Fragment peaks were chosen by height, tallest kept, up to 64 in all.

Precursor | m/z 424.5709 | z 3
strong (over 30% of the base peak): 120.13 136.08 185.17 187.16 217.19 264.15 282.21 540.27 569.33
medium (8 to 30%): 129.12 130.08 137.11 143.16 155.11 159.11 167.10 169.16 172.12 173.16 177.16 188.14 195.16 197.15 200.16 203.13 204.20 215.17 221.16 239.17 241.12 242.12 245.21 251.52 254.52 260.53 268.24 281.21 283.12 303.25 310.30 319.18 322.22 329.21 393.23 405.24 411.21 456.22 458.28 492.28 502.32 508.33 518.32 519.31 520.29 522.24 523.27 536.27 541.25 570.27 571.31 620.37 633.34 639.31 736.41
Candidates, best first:
- LAHTLPVEEPR[+10.0083] | firm, 99%
Molecular formula: C50[13C]6H92N12[15N]4O17 | Protein: Max-binding protein MNT (MNT, Q99583) | Location: 49-59
Marked peaks: {"167.10": "b2-18 or y1-18", "185.17": "y1 or b2", "264.15": "y2-18", "282.21": "y2", "322.22": "b3", "393.23": "y3-18", "405.24": "b4-18", "411.21": "y3", "518.32": "b5-18", "519.31": "b5-18 M+1", "522.24": "y4-18", "536.27": "b5", "540.27": "y4", "541.25": "y4 M+1", "633.34": "b6", "639.31": "y5", "736.41": "y6"}

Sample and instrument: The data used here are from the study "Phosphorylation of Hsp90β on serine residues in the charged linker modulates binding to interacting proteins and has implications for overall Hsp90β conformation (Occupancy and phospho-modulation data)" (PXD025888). The biological source of the sample is Homo sapiens. Instrument | Orbitrap Fusion. Fragments were measured at unit resolution, so match them within 0.5 m/z.